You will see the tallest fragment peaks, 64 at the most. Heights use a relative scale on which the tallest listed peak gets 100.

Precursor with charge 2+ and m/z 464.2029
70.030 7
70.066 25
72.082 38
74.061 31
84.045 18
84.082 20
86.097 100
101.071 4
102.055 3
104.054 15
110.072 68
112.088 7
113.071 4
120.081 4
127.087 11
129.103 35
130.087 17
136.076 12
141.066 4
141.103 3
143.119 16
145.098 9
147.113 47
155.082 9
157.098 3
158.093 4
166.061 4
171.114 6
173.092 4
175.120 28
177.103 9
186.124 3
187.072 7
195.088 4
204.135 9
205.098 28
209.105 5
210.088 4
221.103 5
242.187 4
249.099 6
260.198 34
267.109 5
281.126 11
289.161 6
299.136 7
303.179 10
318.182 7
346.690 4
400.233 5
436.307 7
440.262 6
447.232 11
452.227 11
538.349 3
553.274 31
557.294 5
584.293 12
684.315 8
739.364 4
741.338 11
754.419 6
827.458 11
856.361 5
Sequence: AN[Deamidated]GMTYNR [very strong]
Mods: deamidation on N2
Molecular formula: C37H58N12O14S
Theoretical neutral mass: 926.3916 Da
Matched intensity: 20%
Bonds covered: 7 of 7
From protein: Large ribosomal subunit protein bL20 (rplT, A0ABY3ZB55)
Species: Streptomyces rimosus
Observed mass: 926.391 Da
Stretches of unproven order: none
Matched peaks:
74.061 → imm. T
104.054 → imm. M
112.088 → imm. R-NH3
136.076 → imm. Y
158.093 → y1-NH3
175.120 → y1
187.072 → b2
289.161 → y2
452.227 → y3
553.274 → y4
684.315 → y5
741.338 → y6
856.361 → y7

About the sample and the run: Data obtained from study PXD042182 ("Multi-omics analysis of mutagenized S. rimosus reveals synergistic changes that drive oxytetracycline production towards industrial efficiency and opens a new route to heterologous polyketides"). The sample derives from Streptomyces rimosus subsp. rimosus. Sample conditions: material: cells. The peptides come from proteins digested with trypsin. The experiment used Q Exactive HF as its mass spectrometer. The peak lists were processed by MaxQuant, which moves fragments of known charge to their 1+ m/z.